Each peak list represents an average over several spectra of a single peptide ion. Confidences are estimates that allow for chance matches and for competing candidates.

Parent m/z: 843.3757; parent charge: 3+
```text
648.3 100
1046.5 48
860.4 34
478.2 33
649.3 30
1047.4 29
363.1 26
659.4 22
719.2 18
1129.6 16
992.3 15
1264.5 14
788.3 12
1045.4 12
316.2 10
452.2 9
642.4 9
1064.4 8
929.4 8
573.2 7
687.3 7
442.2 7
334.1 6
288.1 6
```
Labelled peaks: 648.3: y6 | 1046.5: y10 | 860.4: y8 | 478.2: y4 | 649.3: y6 isotope | 1047.4: y10 isotope | 363.1: y3 | 659.4: b14-H2O++ | 719.2: b7 | 992.3: b10 | 1264.5: y12 or b13 | 788.3: b8-H2O | 1045.4: b11-H2O | 929.4: y9-H2O | 573.2: y5-H2O
Best hit: GEAM(+15.99)QDASDAANSAM(+15.99)VSVIGLDSEK
Probability: 0.90
Mods: oxidation on M4 and oxidation on M15 | Elemental formula: C100H166N28O44S2 | Calculated monoisotopic mass: 2527.1054 Da | Bonds covered: 7 of 24 | Stretches of unproven order: G1-A7, S8-A10, A11-M15, V16-S17, V18-I19, G20-L21, S23-K25

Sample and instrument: In terms of species, the sample is from Zea mays. Precursor fragmentation: HCD. Low-resolution MS/MS; allow 0.5 m/z on fragment masses.